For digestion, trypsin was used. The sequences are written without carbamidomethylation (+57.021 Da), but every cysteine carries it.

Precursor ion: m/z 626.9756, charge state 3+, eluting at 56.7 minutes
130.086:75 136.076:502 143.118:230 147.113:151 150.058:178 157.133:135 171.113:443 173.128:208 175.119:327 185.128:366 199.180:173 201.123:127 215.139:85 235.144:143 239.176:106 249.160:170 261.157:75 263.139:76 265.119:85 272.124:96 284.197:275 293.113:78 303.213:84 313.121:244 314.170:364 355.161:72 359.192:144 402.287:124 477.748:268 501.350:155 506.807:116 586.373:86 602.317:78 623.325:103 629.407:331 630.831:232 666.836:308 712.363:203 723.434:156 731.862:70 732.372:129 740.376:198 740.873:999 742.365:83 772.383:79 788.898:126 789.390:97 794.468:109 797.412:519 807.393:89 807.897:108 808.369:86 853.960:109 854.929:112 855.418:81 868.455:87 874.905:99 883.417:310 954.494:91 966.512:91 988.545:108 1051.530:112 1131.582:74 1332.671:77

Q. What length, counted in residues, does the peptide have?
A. A total of 16 residues.

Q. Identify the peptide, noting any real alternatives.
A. IGDNFSNDCNIQVVKR
Confidence: very strong

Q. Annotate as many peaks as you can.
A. 143.118 a(2)+, 171.113 b(2)+, 175.119 y(1)+, 303.213 y(2)+, 402.287 y(3)+, 501.350 y(4)+, 623.325 y(10)++, 629.407 y(5)+, 666.836 y(11)++, 731.862 y(12)-NH3++, 740.376 y(12)++, 874.905 y(15)-NH3++, 883.417 y(15)++, 1131.582 y(9)+, 1332.671 y(11)+

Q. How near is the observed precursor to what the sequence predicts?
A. The error is -0.2 ppm, given a calculated m/z of 626.9757.

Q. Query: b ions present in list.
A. b2.

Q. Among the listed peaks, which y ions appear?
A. y1, y2, y3, y4, y5, y9, y10, y11, y12 and y15.